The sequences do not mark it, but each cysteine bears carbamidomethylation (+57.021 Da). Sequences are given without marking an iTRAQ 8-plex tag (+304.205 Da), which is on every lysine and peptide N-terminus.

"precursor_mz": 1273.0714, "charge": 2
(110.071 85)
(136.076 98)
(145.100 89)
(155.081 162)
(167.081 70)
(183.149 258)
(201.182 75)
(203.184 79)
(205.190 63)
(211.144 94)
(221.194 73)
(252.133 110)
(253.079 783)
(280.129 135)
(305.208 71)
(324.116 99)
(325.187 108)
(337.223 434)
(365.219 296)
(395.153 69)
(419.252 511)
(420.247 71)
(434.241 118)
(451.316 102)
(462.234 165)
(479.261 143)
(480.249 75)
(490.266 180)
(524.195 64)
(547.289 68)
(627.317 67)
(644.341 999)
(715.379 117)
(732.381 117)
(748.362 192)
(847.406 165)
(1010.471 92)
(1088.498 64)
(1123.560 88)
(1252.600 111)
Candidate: NPTDDYLEGM(ox)MNEAPGPINF (prob. 50%); alternatively NPTDDYLEGMM(ox)NEAPGPINF (prob. 45%)
The site of the modification is ambiguous.
Protein match: Putative myosin regulatory light chain 2 smooth muscle (C7M84_016912, A0A423SLL0) | Protein's organism: Penaeus vannamei | Precursor neutral mass: 2544.128 Da
Marked peaks (first sequence): immonium Y at 136.076, internal PG at 155.081, internal PI-CO at 183.149, internal PI at 211.144, internal PGP at 252.133, y2 at 280.129, internal PIN at 325.187, internal PGPI at 365.219, b1 at 419.252, internal PGPIN at 479.261, y4 at 490.266, y5 at 547.289, y6-NH3 at 627.317, y6 at 644.341, y7 at 715.379, b4 at 732.381, b5 at 847.406, b6 at 1010.471, b7 at 1123.560, b8 at 1252.600

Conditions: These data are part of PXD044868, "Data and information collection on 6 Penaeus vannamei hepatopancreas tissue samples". Sample: Penaeus vannamei. Experimental condition: material: hepatopancreas; treatment: white spot syndrome virus infection; time: 12 h post infection. Protein digestion was performed with trypsin. The measurements were made on Q Exactive HF.